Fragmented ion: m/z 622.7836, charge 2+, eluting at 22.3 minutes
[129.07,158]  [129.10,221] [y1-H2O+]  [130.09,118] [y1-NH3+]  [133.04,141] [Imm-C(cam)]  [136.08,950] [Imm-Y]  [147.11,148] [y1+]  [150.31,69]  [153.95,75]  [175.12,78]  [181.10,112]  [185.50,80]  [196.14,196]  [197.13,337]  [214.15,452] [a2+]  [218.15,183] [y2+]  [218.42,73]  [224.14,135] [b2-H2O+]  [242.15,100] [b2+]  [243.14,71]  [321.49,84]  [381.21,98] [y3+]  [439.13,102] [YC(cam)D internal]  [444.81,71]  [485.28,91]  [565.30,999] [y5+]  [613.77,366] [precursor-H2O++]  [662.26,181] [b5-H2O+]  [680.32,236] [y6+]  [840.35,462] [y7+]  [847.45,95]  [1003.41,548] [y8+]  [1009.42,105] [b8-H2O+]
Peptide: QIYC(cam)DPSYAK
Confidence: 0.99
Monoisotopic mass: 1243.5543 Da
Intensity explained: 78%
Cleavages seen: 7 of 9
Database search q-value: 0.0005
Protein match: Rab GDP dissociation inhibitor (gdi-1, Q2V4S2)
Location: 280-289
Taxon: Caenorhabditis elegans
Residues the ladder does not order: Q1-I2, P6-S7

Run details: The sample comes from Caenorhabditis elegans. The sample: material: embryos; treatment: heat stress (26 °C); extract: GFP-Trap immunoprecipitation. The digesting enzyme was trypsin. Measured on Orbitrap Exploris 480 (HCD).